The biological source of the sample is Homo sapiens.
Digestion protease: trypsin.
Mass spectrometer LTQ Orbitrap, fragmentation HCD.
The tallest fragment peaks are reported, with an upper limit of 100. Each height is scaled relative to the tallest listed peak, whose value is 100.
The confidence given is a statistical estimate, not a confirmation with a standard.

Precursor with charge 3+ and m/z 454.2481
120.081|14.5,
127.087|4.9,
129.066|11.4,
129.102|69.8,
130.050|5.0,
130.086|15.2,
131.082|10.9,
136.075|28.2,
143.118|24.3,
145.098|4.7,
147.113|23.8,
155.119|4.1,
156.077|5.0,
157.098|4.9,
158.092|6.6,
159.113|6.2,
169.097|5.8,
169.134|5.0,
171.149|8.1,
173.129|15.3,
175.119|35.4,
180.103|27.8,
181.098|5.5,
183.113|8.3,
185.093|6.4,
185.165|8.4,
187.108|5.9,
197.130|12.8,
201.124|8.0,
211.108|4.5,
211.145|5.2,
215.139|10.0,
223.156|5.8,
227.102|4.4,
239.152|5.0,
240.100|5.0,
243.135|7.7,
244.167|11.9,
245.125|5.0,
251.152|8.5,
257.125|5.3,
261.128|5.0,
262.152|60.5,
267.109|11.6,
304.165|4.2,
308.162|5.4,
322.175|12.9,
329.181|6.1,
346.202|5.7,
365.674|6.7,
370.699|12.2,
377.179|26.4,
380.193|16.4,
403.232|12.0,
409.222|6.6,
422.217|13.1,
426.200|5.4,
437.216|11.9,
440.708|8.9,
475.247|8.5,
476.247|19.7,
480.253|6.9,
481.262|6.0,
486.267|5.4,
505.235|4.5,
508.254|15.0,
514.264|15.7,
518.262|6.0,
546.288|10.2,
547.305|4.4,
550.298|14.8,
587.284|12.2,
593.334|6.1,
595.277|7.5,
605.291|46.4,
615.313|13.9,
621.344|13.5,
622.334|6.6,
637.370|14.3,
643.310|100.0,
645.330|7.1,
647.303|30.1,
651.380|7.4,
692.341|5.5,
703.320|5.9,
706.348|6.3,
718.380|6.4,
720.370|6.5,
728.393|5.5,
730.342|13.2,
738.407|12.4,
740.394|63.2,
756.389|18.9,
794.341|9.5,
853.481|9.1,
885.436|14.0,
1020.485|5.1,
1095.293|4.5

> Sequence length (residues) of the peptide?
13 residues long.

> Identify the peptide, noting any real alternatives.
AGLEHLPPAEQAK
Confidence in the match: confident

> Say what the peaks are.
  147.113 y1
  346.202 y3
  475.247 y4
  546.288 y5
  322.175 y6 2+
  740.394 y7
  370.699 y7 2+
  853.481 y8
  129.066 b2
  508.254 b5
  621.344 b6
  718.380 b7
  129.102 y1-H2O
  130.086 y1-NH3
  201.124 y2-NH3
  329.181 y3-NH3

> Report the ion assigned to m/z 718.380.
Peak at m/z 718.380, assigned b7: the first 7 residues (AGLEHLP), charge 1+.

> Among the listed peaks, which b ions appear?
b2, b5, b6 and b7.

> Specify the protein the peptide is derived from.
Serine/Arginine-related protein 53 (RSRC1, Q96IZ7), residues 172 to 184.